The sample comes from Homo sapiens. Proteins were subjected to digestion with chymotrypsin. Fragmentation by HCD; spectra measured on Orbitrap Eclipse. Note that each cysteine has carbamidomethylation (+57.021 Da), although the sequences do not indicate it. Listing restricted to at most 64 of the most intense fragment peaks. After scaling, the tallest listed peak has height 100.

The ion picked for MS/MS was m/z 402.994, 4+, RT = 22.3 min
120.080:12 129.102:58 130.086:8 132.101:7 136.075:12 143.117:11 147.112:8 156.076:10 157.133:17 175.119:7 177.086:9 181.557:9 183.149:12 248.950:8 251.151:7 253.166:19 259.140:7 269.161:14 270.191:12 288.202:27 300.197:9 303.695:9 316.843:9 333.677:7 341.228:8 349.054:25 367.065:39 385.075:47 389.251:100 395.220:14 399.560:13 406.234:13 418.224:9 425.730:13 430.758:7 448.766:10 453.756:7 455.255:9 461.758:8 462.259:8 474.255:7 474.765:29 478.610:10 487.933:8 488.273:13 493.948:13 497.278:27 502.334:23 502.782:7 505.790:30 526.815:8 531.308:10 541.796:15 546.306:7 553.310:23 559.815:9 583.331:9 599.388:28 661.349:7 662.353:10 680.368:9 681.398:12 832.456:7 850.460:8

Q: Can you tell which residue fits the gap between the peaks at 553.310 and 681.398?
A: The step is 128.088; lysine (K) has residue mass 128.095 and matches it.

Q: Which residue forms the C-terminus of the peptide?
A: Threonine (T).

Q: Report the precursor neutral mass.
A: Multiplying (m/z − 1.00728) by 4 gives a neutral mass of 1607.947 Da.

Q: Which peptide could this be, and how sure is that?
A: AIRPDKKSNPIIRT, 0.99

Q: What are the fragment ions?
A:
* 389.25 = y3
* 505.79 = b9++
* 599.39 = y5
* 497.28 = b9-NH3++
* 502.33 = y4
* 553.31 = b5
* 157.13 = a2
* 681.40 = b6
* 448.77 = b8++
* 300.20 = y5++
* 341.23 = b3
* 259.14 = y2-NH3

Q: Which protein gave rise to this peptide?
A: NADH-cytochrome b5 reductase 3 (CYB5R3, P00387), residues 158 to 171.

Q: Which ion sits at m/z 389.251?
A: Assignment for m/z 389.251: y3, i.e. the last 3 residues (IRT), charge 1+.

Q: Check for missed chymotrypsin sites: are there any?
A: The peptide contains none.

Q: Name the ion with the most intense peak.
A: At m/z 389.251 the ion is y3, which denotes the last 3 residues (IRT), charge 1+.